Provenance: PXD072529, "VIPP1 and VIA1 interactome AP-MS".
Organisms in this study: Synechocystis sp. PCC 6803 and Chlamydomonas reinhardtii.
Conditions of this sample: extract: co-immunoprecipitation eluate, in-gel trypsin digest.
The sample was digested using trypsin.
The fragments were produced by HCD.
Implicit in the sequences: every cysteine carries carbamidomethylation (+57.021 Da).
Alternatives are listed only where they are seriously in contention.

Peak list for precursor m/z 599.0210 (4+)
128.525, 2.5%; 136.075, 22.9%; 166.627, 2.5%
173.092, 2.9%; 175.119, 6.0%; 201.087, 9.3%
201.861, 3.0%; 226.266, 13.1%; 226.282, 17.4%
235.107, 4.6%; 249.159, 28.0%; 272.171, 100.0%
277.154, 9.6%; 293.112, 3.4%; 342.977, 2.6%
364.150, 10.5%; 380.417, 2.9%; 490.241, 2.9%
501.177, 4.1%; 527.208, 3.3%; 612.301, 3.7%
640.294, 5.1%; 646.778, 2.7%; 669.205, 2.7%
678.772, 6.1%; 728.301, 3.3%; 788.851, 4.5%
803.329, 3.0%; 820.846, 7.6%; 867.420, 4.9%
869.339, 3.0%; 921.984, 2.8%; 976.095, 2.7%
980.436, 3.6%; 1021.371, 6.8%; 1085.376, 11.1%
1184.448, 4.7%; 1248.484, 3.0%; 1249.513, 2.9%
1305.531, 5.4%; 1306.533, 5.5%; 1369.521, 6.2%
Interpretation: IYAEYLGGAVTCDAHHM[Oxidation]TDPR
Reliability: 0.90
Calculated mass: 2392.0576 Da; Explained intensity: 69%; Organism: Chlamydomonas reinhardtii; Order not shown by the fragments: I1-Y2, A3-Y5, T11-D13, A14-D19
Explained peaks: 136.075 [immonium Y] | 173.092 [int AE-CO] | 175.119 [y1] | 201.087 [int AE] | 235.107 [int YA] | 249.159 [a2] | 272.171 [y2] | 277.154 [b2] | 293.112 [int EY] | 364.150 [int YAE] | 501.177 [int HM[Oxidation]TD] | 527.208 [int YAEY] | 612.301 [a5] | 640.294 [b5] | 678.772 [y11(2+)] | 728.301 [y12(2+)] | 788.851 [y15-CH4SO(2+)] | 820.846 [y15(2+)] | 867.420 [b8] | 980.436 [y8]